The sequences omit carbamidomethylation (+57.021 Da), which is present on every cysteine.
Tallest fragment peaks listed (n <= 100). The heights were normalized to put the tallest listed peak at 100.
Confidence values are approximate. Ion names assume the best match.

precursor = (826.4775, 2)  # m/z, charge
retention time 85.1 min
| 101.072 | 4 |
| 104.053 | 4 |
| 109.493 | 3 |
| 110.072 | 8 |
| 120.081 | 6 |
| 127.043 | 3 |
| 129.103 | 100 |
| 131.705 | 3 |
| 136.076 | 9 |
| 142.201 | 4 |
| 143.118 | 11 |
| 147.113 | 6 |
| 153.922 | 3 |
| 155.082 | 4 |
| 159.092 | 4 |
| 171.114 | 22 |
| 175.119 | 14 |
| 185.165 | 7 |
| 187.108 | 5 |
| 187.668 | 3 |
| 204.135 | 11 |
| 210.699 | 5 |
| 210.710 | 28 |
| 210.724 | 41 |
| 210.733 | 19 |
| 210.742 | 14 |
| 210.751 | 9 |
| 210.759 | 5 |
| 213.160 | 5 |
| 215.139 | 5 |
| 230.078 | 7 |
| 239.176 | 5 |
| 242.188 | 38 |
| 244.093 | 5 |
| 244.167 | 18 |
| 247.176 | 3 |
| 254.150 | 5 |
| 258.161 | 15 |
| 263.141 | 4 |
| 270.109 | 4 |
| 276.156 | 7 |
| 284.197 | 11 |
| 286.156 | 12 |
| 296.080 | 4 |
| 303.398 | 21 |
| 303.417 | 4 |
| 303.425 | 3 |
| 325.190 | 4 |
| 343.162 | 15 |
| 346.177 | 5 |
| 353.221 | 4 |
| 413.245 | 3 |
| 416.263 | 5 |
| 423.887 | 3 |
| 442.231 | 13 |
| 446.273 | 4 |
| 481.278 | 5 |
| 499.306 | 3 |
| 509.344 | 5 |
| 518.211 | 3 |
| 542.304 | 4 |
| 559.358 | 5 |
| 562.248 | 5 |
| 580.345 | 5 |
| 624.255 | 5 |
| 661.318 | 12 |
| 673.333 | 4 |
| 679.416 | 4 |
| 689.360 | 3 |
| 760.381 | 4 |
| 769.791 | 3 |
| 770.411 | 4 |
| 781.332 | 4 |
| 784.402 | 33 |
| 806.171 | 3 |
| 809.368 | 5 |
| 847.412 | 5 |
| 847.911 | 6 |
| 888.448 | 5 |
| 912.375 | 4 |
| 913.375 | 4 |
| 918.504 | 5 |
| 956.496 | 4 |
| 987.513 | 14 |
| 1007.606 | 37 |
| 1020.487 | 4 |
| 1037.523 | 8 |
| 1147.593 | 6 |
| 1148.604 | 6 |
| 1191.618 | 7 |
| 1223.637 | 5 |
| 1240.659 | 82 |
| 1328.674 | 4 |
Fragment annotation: y_1 at 147.113; y_2 at 204.135; y_5 at 562.248; y_6 at 661.318; y_7 at 760.381; y_8 at 888.448; y_9 at 987.513; y_12 at 1240.659; b_2 at 171.114; b_3 at 284.197; b_5 at 509.344; y_1-H2O at 129.103; y_2-NH3 at 187.108; y_12-NH3 at 1223.637; a_2 at 143.118; internal PGV at 254.150; internal VEN at 343.162; internal PGVV at 353.221; internal VVEN at 442.231; internal PGVVQ at 481.278; internal PGVVQV at 580.345; immonium Q at 101.072
Sequence: AVLKPGVVQVVENDGK
Confidence: 0.99
Other candidates: n/a
Modified residues: none
Theoretical neutral mass: 1650.9305 Da
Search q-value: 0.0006
Peptide ends: one end was not made by the enzyme
Residues the ladder does not order: A1-V2, G6-V7, E12-D14

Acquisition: Sample source (organism): Drosophila melanogaster. Digestion was done with trypsin. The spectra were recorded with HCD fragmentation.